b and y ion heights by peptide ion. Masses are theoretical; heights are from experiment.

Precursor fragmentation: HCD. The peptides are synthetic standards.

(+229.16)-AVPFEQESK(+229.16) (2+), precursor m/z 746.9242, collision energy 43
m/z 301.207: 1000 "b1" | m/z 376.276: 100 "y1" | m/z 400.276: 360 "b2" | m/z 463.308: 150 "y2" | m/z 592.350: 60 "y3" | m/z 644.397: 20 "b4" | m/z 720.409: 50 "y4" | m/z 773.440: 20 "b5" | m/z 849.452: 40 "y5" | m/z 996.520: 20 "y6" |
m/z 1093.573: 110 "y7" | m/z 1192.641: 10 "y8"

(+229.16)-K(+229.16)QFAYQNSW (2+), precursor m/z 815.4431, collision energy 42
m/z 205.097: 240 "y1" | m/z 292.129: 240 "y2" | m/z 406.172: 30 "y3" | m/z 467.300: 1000 "b4^2+" | m/z 548.831: 400 "b5^2+" | m/z 587.428: 550 "b1" | m/z 612.861: 200 "b6^2+" | m/z 669.882: 110 "b7^2+" | m/z 715.487: 460 "b2" | m/z 862.555: 420 "b3" |
m/z 933.592: 320 "b4" | m/z 1096.656: 90 "b5" | m/z 1224.714: 20 "b6" | m/z 1338.757: 20 "b7"

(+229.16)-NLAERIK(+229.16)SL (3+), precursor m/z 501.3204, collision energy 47
m/z 132.102: 100 "y1" | m/z 219.134: 80 "y2" | m/z 344.213: 1000 "b1" | m/z 407.243: 180 "b5^2+" | m/z 423.292: 60 "y5^2+" | m/z 457.297: 900 "b2" | m/z 463.785: 30 "b6^2+" | m/z 487.813: 10 "y6^2+" | m/z 523.332: 80 "y7^2+" | m/z 528.334: 600 "b3" |
m/z 576.392: 380 "y3" | m/z 579.874: 40 "y8^2+" | m/z 657.377: 270 "b4" | m/z 689.476: 130 "y4" | m/z 813.478: 10 "b5" | m/z 926.562: 50 "b6" | m/z 1045.657: 20 "y7"

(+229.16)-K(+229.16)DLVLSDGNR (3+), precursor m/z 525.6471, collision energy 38
m/z 175.119: 170 "y1" | m/z 294.218: 50 "b1^2+" | m/z 346.183: 630 "y3" | m/z 351.731: 1000 "b2^2+" | m/z 408.273: 270 "b3^2+" | m/z 457.807: 290 "b4^2+" | m/z 461.210: 20 "y4" | m/z 514.349: 150 "b5^2+" | m/z 548.242: 70 "y5" | m/z 557.865: 60 "b6^2+" |
m/z 615.379: 280 "b7^2+" | m/z 643.890: 60 "b8^2+" | m/z 661.326: 80 "y6" | m/z 700.911: 60 "b9^2+" | m/z 760.395: 40 "y7" | m/z 873.479: 80 "y8" | m/z 988.506: 20 "y9"

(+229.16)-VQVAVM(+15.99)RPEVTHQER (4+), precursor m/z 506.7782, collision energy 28
m/z 175.119: 188 "y1" | m/z 285.143: 375 "y4^2+" | m/z 304.162: 125 "y2" | m/z 329.239: 188 "b1" | m/z 335.667: 188 "y5^2+" | m/z 385.201: 125 "y6^2+" | m/z 432.220: 688 "y3" | m/z 457.297: 1000 "b2" | m/z 490.249: 188 "y12^3+" | m/z 515.307: 125 "b7^2+" |
m/z 531.631: 125 "b12^3+" | m/z 556.366: 688 "b3" | m/z 569.279: 562 "y4" | m/z 574.317: 125 "b13^3+" | m/z 576.299: 62 "y9^2+" | m/z 627.403: 312 "b4" | m/z 628.355: 375 "b9^2+" | m/z 649.817: 375 "y10^2+" | m/z 670.327: 125 "y5" | m/z 677.889: 500 "b10^2+" |
m/z 699.351: 688 "y11^2+" | m/z 728.413: 375 "b11^2+" | m/z 734.870: 625 "y12^2+" | m/z 784.404: 125 "y13^2+" | m/z 995.490: 62 "y8"

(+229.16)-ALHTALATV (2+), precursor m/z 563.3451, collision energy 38
m/z 110.071: 40 "imm. H" | m/z 118.086: 20 "y1" | m/z 219.134: 140 "y2" | m/z 301.207: 50 "b1" | m/z 326.703: 840 "b4^2+" | m/z 362.221: 1000 "b5^2+" | m/z 414.291: 140 "b2" | m/z 418.763: 280 "b6^2+" | m/z 454.282: 70 "b7^2+" | m/z 551.350: 100 "b3" |
m/z 652.398: 50 "b4" | m/z 723.435: 80 "b5" | m/z 836.519: 30 "b6" | m/z 907.556: 10 "b7"

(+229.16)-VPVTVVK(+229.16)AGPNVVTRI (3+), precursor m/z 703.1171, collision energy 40
m/z 288.203: 20 "y2" | m/z 329.239: 1000 "b1" | m/z 389.251: 30 "y3" | m/z 426.291: 20 "b2" | m/z 488.319: 30 "y4" | m/z 525.360: 50 "b3" | m/z 587.388: 20 "y5" | m/z 591.405: 120 "b7^2+" | m/z 626.407: 90 "b4" | m/z 626.923: 70 "b8^2+" |
m/z 642.404: 60 "y10^2+" | m/z 655.434: 80 "b9^2+" | m/z 691.938: 60 "y11^2+" | m/z 725.476: 50 "b5" | m/z 741.472: 50 "y12^2+" | m/z 760.982: 80 "b11^2+" | m/z 791.996: 90 "y13^2+" | m/z 798.483: 50 "y7" | m/z 810.516: 60 "b12^2+" | m/z 824.544: 50 "b6" |
m/z 841.530: 40 "y14^2+" | m/z 855.505: 120 "y8" | m/z 860.050: 20 "b13^2+" | m/z 890.056: 460 "y15^2+" | m/z 910.574: 10 "b14^2+" | m/z 926.542: 120 "y9" | m/z 1283.800: 40 "y10" | m/z 1382.868: 20 "y11"

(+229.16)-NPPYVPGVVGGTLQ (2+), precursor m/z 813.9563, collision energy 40
m/z 147.076: 450 "y1" | m/z 260.160: 210 "y2" | m/z 344.213: 780 "b1" | m/z 361.208: 10 "y3" | m/z 441.266: 210 "b2" | m/z 538.319: 30 "b3" | m/z 673.388: 240 "y7" | m/z 701.382: 790 "b4" | m/z 800.450: 1000 "b5" | m/z 827.462: 10 "y9" |
m/z 926.531: 20 "y10" | m/z 954.525: 280 "b7" | m/z 1053.593: 140 "b8" | m/z 1152.661: 20 "b9"

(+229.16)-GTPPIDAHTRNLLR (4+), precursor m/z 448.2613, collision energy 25
m/z 175.119: 32 "y1" | m/z 327.530: 65 "y8^3+" | m/z 365.872: 32 "y9^3+" | m/z 386.743: 32 "y6^2+" | m/z 388.239: 758 "b2" | m/z 435.918: 32 "y11^3+" | m/z 455.272: 81 "y7^2+" | m/z 468.269: 113 "y12^3+" | m/z 485.292: 65 "b3" | m/z 490.791: 258 "y8^2+" |
m/z 539.309: 16 "b13^3+" | m/z 548.305: 1000 "y9^2+" | m/z 604.847: 387 "y10^2+" | m/z 653.373: 436 "y11^2+" | m/z 810.456: 16 "b6"

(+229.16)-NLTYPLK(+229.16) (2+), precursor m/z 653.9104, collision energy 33
m/z 344.213: 420 "b1" | m/z 376.276: 360 "y1" | m/z 457.297: 330 "b2" | m/z 489.360: 50 "y2" | m/z 558.345: 460 "b3" | m/z 586.413: 1000 "y3" | m/z 721.408: 420 "b4" | m/z 749.476: 290 "y4" | m/z 818.461: 20 "b5" | m/z 850.524: 200 "y5" |
m/z 931.545: 80 "b6" | m/z 963.608: 110 "y6"

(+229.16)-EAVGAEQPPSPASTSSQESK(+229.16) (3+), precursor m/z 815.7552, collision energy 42
m/z 359.213: 460 "b1" | m/z 376.276: 430 "y1" | m/z 430.250: 750 "b2" | m/z 463.308: 700 "y2" | m/z 529.318: 700 "b3" | m/z 586.340: 1000 "b4" | m/z 592.350: 400 "y3" | m/z 625.825: 100 "y10^2+" | m/z 657.377: 960 "b5" | m/z 669.341: 30 "y11^2+" |
m/z 717.867: 30 "y12^2+" | m/z 720.409: 200 "y4" | m/z 766.394: 270 "y13^2+" | m/z 786.419: 950 "b6" | m/z 807.441: 300 "y5" | m/z 894.473: 290 "y6" | m/z 914.478: 820 "b7" | m/z 995.521: 150 "y7" | m/z 1011.531: 30 "b8" | m/z 1082.553: 170 "y8" |
m/z 1153.590: 50 "y9" | m/z 1250.643: 200 "y10" | m/z 1337.675: 50 "y11" | m/z 1434.727: 50 "y12"

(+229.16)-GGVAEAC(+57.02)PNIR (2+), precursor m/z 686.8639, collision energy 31
m/z 175.119: 510 "y1" | m/z 287.192: 160 "b1" | m/z 288.203: 100 "y2" | m/z 344.213: 130 "b2" | m/z 443.282: 370 "b3" | m/z 499.299: 240 "y4" | m/z 514.319: 250 "b4" | m/z 643.361: 690 "b5" | m/z 659.329: 140 "y5" | m/z 714.398: 470 "b6" |
m/z 730.366: 630 "y6" | m/z 859.409: 190 "y7" | m/z 874.429: 1000 "b7" | m/z 930.446: 430 "y8" | m/z 1029.515: 90 "y9" | m/z 1085.525: 330 "b9" | m/z 1086.536: 230 "y10" | m/z 1198.609: 230 "b10"

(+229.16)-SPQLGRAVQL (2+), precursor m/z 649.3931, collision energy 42
m/z 132.102: 60 "y1" | m/z 260.160: 110 "y2" | m/z 317.202: 1000 "b1" | m/z 359.229: 10 "y3" | m/z 414.255: 30 "b2" | m/z 434.764: 400 "b6^2+" | m/z 470.282: 130 "b7^2+" | m/z 491.296: 20 "y9^2+" | m/z 519.817: 150 "b8^2+" | m/z 542.314: 680 "b3" |
m/z 583.846: 110 "b9^2+" | m/z 586.367: 40 "y5" | m/z 643.389: 210 "y6" | m/z 655.398: 280 "b4" | m/z 712.419: 170 "b5" | m/z 756.473: 130 "y7" | m/z 884.531: 80 "y8" | m/z 939.557: 20 "b7" | m/z 981.584: 760 "y9" | m/z 1038.626: 30 "b8"